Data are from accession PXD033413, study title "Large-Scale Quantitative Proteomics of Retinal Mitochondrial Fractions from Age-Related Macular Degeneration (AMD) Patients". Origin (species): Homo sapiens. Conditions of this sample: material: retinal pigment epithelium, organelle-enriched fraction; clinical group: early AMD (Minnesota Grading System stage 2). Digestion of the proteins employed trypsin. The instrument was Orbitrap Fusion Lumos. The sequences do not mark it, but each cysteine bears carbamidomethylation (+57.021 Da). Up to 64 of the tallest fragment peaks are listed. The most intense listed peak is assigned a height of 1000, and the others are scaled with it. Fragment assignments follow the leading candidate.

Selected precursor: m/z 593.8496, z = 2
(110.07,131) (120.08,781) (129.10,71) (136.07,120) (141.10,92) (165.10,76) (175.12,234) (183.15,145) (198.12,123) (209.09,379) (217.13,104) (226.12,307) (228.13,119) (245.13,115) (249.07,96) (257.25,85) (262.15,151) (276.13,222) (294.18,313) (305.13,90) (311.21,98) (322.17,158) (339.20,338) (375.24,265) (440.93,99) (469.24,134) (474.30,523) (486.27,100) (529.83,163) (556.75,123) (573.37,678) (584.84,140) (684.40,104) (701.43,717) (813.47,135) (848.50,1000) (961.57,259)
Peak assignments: 175.12: y1, 375.24: y3, 701.43: y6, 848.50: y7, 961.57: y8, 529.83: y9(2+), 226.12: b3, 339.20: b4, 486.27: b5, 684.40: y6-NH3, 198.12: a3, 311.21: a4, 584.84: p-H2O(2+), 120.08: imm. F
Rank 1: GAPLFTPKSIR
Match probability: 70%
Also possible: something unlisted, 30%
Precursor neutral mass: 1185.685 Da